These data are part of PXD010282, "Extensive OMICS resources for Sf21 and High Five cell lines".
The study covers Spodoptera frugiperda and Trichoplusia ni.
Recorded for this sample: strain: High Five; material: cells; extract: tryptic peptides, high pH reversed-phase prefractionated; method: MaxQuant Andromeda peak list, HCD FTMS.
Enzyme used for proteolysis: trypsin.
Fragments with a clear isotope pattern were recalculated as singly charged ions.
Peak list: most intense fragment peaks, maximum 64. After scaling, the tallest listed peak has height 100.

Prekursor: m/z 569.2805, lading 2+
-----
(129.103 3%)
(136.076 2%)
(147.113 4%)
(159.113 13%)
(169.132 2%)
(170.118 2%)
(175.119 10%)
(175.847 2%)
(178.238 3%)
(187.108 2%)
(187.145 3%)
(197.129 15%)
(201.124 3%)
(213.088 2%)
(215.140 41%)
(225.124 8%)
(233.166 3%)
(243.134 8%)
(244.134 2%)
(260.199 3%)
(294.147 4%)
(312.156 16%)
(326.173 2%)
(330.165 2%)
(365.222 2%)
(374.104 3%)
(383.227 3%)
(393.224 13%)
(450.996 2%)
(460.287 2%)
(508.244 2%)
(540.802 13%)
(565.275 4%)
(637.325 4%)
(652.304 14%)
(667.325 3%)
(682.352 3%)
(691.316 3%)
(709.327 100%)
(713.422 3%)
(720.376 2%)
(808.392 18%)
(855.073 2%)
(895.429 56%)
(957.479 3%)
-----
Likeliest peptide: ELSVGSGDAFR [high]
Chemical formula: C48H76N14O18
Monoisotopic mass: 1136.5462 Da
Backbone bonds with an ion: 8 of 10
Measured neutral mass: 1136.546 Da
Order not shown by the fragments: E1-L2, A9-F10
Ions assigned:
y7 709.327
y9 895.429
a2 215.140
y8 808.392
b3-H2O 312.156
y6 652.304
int. SV-CO 159.113
y3 393.224
y1 175.119
b2 243.134
b2-H2O 225.124
y5 565.275
y7-H2O 691.316
int. LS 201.124
y4 508.244
b3 330.165
int. SV 187.108